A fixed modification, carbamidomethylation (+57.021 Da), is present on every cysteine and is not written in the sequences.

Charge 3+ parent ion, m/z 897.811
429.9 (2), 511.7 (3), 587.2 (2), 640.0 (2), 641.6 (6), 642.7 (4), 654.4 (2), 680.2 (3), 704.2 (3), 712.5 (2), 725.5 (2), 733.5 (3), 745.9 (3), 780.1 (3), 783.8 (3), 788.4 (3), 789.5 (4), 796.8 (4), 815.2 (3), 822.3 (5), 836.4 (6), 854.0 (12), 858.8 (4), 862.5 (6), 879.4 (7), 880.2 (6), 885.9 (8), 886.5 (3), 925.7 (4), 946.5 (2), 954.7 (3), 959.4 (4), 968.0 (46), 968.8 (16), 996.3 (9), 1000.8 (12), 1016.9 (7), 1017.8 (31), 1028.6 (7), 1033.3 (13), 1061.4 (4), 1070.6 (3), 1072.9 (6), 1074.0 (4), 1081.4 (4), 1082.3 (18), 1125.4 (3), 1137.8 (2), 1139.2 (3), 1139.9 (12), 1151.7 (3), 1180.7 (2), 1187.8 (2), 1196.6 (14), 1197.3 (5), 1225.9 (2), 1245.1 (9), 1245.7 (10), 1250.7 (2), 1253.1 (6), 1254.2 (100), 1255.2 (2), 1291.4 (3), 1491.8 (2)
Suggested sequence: AIDNDEVEVEFFGTMK(+8)PFILK(+8)PK(+8)
Posterior probability: 99%
Modifications: a heavy SILAC label on K16, a heavy SILAC label on K21 and a heavy SILAC label on K23
Elemental formula: C106[13C]18H191N21[15N]6O36S
Theoretical neutral mass: 2690.4092 Da
Cleavages seen: 11 of 22
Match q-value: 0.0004
Neutral mass: 2690.411 Da
Residues whose order the peaks leave open: A1-I2, F11-G13, M15-K23
Fragment matches: 733.5 is b13++, 783.8 is b14++, 789.5 is y13++, 854.0 is y14++, 886.5 is b8, 968.0 is y16++, 1017.8 is y17++, 1082.3 is y18++, 1139.9 is y19++, 1196.6 is y20++, 1245.1 is y21-H2O++, 1254.2 is y21++

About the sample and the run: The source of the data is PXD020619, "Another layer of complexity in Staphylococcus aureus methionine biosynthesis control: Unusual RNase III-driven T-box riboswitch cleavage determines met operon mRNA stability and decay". Biological source: Staphylococcus aureus subsp. aureus str. Newman. Recorded for this sample: strain: Newman; material: cells; medium: chemically defined medium without methionine; treatment: methionine addition after methionine deprivation; dose: 10 mM methionine. Proteolysis was carried out with trypsin. The fragment scans are low resolution (about ±0.5 m/z).